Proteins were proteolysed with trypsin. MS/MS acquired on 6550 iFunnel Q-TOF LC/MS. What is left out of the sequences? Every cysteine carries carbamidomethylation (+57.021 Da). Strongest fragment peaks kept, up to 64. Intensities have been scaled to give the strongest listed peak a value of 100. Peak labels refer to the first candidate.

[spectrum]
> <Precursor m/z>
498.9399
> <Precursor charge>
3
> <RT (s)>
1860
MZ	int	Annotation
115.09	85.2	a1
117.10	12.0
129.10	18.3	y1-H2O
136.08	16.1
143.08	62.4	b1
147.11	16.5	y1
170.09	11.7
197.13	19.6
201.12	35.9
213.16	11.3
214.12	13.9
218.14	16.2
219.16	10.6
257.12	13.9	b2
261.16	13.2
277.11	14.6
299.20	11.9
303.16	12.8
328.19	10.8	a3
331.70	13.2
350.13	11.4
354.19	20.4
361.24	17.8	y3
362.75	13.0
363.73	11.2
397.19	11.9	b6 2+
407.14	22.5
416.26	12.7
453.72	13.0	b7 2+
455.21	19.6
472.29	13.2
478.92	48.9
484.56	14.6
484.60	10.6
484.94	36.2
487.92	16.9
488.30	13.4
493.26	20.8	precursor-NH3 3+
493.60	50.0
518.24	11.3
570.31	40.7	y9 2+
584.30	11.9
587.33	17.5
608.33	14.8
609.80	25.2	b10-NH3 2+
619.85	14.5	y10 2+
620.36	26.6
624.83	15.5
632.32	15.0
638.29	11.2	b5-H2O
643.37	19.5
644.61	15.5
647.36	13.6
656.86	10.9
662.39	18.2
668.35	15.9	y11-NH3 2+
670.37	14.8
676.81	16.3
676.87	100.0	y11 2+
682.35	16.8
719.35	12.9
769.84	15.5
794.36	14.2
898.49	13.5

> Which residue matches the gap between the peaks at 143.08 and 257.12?
The spacing comes out at 114.04. That corresponds to asparagine (N), residue mass 114.04.

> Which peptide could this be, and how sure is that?
[+43.0058]-VNVYHHLVETLK
Confidence: fairly high

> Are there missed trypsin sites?
None.

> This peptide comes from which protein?
Glutathione hydrolase 5 proenzyme (GGT5, P36269), residues 316 to 327.